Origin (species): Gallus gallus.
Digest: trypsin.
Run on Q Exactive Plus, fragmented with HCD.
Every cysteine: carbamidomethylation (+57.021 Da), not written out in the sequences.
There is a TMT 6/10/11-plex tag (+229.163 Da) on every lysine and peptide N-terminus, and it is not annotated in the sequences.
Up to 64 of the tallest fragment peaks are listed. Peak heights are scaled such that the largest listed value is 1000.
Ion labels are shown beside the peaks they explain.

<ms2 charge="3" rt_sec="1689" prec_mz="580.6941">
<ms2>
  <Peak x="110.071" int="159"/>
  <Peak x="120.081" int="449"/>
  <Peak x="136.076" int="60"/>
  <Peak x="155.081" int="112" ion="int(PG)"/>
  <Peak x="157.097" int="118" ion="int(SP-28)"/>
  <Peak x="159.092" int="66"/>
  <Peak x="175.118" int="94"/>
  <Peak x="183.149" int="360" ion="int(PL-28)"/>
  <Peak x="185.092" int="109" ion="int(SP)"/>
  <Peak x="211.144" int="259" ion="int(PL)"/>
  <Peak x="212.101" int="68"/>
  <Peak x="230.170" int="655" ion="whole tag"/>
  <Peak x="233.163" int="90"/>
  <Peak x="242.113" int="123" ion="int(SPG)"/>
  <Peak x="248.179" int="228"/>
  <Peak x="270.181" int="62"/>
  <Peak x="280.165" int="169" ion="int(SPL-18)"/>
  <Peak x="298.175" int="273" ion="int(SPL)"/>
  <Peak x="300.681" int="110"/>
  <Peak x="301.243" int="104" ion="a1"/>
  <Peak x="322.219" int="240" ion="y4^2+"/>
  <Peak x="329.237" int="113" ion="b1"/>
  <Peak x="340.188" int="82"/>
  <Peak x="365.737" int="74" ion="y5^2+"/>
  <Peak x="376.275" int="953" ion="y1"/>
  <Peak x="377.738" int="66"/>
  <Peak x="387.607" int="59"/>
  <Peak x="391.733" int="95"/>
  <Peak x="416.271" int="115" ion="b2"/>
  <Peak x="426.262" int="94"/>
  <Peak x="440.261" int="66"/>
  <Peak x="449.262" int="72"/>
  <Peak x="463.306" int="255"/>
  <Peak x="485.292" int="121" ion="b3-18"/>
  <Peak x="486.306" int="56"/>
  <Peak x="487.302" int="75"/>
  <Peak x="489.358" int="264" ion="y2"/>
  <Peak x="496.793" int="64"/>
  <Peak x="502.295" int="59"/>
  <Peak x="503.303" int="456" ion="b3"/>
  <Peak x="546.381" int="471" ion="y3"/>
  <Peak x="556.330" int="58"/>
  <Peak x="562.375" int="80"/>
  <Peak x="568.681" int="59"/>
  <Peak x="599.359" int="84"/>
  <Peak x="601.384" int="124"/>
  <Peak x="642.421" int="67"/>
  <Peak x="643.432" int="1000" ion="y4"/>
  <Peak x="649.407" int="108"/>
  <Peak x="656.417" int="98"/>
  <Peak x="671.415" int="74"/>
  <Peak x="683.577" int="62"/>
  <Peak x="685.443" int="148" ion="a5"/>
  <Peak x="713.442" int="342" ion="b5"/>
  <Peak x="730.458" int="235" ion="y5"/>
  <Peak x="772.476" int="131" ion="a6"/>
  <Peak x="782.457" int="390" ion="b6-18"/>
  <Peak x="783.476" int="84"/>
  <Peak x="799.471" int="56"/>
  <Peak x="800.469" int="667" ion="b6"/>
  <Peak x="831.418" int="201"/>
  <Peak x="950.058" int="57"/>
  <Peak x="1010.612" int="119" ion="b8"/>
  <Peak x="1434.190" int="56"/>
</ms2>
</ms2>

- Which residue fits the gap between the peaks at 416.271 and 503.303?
  gap=87.032; residue=serine (S); residue mass=87.032

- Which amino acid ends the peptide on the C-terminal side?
  Lysine, symbol K.

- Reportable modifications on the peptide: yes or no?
  No modification to report.

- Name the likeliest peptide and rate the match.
  VSSPLSPLSPGIK
Confidence in the match: very high, 99%
Close rivals: nothing close